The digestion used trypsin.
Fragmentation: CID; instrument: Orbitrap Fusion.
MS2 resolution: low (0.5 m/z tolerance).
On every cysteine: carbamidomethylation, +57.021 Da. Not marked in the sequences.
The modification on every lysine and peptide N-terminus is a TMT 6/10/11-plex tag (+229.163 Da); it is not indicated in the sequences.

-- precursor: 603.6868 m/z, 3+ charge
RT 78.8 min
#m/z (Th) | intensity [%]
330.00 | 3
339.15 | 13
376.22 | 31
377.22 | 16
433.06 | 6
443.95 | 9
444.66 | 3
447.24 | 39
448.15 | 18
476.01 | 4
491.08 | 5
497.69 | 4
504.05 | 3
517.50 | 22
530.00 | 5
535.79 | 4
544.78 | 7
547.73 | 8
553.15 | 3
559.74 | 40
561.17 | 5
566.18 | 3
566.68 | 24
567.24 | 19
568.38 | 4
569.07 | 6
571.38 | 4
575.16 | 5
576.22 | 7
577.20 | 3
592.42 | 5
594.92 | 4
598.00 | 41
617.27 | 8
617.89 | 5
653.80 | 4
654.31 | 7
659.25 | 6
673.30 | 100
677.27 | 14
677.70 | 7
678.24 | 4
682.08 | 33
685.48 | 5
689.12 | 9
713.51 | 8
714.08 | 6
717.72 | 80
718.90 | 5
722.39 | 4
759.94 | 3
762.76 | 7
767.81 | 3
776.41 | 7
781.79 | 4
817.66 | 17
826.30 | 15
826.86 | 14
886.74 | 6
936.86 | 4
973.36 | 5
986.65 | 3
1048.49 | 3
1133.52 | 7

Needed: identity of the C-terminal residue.
K (lysine).

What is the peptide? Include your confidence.
IFGPGNAFVTEAK, 0.99

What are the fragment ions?
339.15 -> y4++ | 376.22 -> y1+ | 443.95 -> b7++ | 447.24 -> y2+ | 497.69 -> y7++ | 517.50 -> b8++ | 566.68 -> b9++ | 576.22 -> y3+ | 577.20 -> y3+ 13C | 598.00 -> p-H2O+++ | 617.27 -> b10++ | 677.27 -> y4+ | 682.08 -> b11++ | 717.72 -> b12++ | 776.41 -> y5+

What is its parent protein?
Histidinol dehydrogenase (hisD, Q8X8T3), residues 206 to 218.

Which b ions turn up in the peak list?
b7, b8, b9, b10, b11 and b12.

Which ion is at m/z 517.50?
The annotation at m/z 517.50 is b8++, which stands for the first 8 residues (IFGPGNAF), charge 2+.

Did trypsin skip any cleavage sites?
No missed cleavages.